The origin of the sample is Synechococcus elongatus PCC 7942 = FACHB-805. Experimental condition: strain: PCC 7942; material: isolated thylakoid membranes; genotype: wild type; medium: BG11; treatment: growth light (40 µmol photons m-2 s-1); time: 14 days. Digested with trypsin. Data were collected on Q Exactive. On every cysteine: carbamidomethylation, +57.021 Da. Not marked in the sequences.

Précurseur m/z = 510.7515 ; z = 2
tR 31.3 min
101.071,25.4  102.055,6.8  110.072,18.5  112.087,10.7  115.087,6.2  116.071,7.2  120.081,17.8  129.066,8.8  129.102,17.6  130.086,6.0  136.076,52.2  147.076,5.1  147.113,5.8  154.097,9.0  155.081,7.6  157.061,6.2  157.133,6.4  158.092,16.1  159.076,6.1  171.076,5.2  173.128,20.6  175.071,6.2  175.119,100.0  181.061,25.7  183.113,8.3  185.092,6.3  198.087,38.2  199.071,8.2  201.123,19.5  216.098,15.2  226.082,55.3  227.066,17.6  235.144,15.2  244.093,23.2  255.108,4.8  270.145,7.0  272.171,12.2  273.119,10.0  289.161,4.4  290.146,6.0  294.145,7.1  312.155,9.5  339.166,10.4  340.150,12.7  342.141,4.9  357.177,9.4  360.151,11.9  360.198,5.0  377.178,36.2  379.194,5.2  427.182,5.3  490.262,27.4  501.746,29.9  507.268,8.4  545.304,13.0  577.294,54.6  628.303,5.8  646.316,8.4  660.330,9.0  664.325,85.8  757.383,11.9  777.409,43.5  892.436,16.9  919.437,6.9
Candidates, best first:
- QDLSSLSDR - confident
Formula: C40H69N13O18
Calculated monoisotopic mass: 1019.4884 Da
Error: +0.1 ppm
Matched intensity: 64%
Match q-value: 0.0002
Residues the ladder does not order: none
Annotation: 175.119 [y1]; 290.146 [y2]; 377.178 [y3]; 490.262 [y4]; 577.294 [y5]; 664.325 [y6]; 777.409 [y7]; 892.436 [y8]; 244.093 [b2]; 357.177 [b3]; 158.092 [y1-NH3]; 273.119 [y2-NH3]; 360.151 [y3-NH3]; 646.316 [y6-H2O]; 226.082 [b2-H2O]; 227.066 [b2-NH3]; 339.166 [b3-H2O]; 340.150 [b3-NH3]; 427.182 [b4-NH3]; 101.071 [a1]; 216.098 [a2]; 501.746 [prec-H2O++]; 147.076 [int(SS-CO)]; 157.061 [int(SS-H2O)]; 173.128 [int(LS-CO)]; 175.071 [int(SS)]; 183.113 [int(LS-H2O)]; 201.123 [int(LS)]; 112.087 [imm. R-NH3]